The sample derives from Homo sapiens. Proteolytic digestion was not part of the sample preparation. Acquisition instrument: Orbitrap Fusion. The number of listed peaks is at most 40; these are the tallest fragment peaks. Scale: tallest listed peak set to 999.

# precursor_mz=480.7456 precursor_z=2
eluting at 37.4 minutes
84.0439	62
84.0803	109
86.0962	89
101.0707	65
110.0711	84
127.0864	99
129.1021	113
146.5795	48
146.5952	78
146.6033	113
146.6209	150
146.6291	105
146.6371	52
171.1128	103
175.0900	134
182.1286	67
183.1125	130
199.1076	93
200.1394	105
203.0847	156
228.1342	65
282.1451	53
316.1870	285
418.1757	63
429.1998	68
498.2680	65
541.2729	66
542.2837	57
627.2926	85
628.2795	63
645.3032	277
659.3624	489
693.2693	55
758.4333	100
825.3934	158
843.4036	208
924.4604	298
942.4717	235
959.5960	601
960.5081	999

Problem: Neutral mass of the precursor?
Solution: It is 959.477 Da, since (m/z − 1.00728) × 2 gives that value.

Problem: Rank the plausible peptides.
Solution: {"QVAAQM[Oxidation]PTV": "99%"}

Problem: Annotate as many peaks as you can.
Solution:
imm. Q-NH3: 84.04
a1: 101.07
a2: 200.14
b2: 228.13
b3-NH3: 282.15
y3: 316.19
AAQM[Oxidation] internal: 418.18
b5: 498.27
b6-H2O: 627.29
b6-NH3: 628.28
b6: 645.30
b8-H2O: 825.39
b8: 843.40

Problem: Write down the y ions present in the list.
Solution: y3.

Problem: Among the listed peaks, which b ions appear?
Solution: b2, b5, b6 and b8.

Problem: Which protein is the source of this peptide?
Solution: Actin-like protein 6A (ACTL6A, O96019), residues 277 to 285 (shared; other genes: 1).

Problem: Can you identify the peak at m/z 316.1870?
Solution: m/z 316.1870 is assigned as y3, that is, the last 3 residues (PTV), charge 1+.